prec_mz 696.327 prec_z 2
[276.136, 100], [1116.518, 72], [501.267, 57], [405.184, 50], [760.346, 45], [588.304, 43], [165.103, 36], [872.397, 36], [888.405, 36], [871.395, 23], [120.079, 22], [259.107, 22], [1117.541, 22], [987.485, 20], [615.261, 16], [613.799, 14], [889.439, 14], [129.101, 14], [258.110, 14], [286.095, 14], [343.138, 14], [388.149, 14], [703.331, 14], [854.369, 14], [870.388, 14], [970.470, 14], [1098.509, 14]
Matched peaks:
501.267 y4
588.304 y5 +S
703.331 y6 +D
760.346 y7 +G
888.405 y8 +Q
987.485 y9 +V
1116.518 y10 +E
276.136 b2 +FQ
405.184 b3 +E
870.388 y8-18
871.395 y8-17
970.470 y9-17
1098.509 y10-18
613.799 y11-18^2
259.107 b2-17
388.149 b3-17
258.110 QE internal
120.079 immonium F
Proposed sequence: FQEVQGDSPQEK - 99%
Modifications: none
Calculated monoisotopic mass: 1390.6365 Da
Intensity explained: 76%
Bonds covered: 7 of 11
Residues the ladder does not order: F1-Q2, P9-K12

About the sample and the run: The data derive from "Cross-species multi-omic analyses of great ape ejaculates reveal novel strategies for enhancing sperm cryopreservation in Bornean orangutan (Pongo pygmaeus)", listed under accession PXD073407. The study covers Pan troglodytes and Pongo pygmaeus. The sample: material: sperm cells. Peptides were produced with trypsin as the protease. The instrument was Orbitrap Fusion.